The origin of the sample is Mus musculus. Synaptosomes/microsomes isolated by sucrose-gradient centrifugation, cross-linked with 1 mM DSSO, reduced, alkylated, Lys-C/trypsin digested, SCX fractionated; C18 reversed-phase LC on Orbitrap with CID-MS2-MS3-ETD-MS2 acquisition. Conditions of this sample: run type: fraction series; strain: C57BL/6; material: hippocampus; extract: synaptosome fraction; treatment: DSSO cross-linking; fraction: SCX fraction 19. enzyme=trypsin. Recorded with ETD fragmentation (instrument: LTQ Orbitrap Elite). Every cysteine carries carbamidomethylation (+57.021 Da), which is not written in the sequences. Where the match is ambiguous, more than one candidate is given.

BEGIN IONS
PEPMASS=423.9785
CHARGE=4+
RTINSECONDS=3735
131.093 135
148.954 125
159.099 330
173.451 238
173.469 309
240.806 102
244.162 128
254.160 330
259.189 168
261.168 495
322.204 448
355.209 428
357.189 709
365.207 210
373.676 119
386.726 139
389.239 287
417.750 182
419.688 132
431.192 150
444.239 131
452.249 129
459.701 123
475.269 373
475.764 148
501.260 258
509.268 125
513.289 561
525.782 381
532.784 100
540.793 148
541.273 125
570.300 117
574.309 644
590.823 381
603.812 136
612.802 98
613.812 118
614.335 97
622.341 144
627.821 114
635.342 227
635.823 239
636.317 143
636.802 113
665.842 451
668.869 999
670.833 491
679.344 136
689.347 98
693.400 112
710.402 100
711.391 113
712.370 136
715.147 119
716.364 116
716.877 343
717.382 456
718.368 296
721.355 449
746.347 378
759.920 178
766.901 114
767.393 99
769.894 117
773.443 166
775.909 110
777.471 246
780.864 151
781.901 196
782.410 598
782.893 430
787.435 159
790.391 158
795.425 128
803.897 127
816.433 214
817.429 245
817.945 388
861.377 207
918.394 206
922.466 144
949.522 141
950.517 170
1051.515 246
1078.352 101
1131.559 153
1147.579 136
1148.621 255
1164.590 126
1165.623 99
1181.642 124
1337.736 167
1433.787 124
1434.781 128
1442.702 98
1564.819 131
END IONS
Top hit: LYASLGANDEDIRKK
Estimated probability: 90%
Mods: none; Theoretical neutral mass: 1691.8842 Da; Precursor mass error: +0.4 ppm; Share of listed intensity explained: 13%; Protein match: Armadillo repeat-containing protein 8 (Armc8, Q9DBR3); Position in protein: 364-378; Species: Mus musculus; Observed mass: 1691.885 Da; Residues the ladder does not order: L1-S4, L5-A7, D11-R13
Matched peaks:
131.093,z1
259.189,z2
322.204,z5(2+)
386.726,z6(2+)
444.239,z7(2+)
452.249,c4
501.260,z8(2+)
693.400,c7
718.368,c13(2+)
782.410,c14(2+)
922.466,c9
1051.515,c10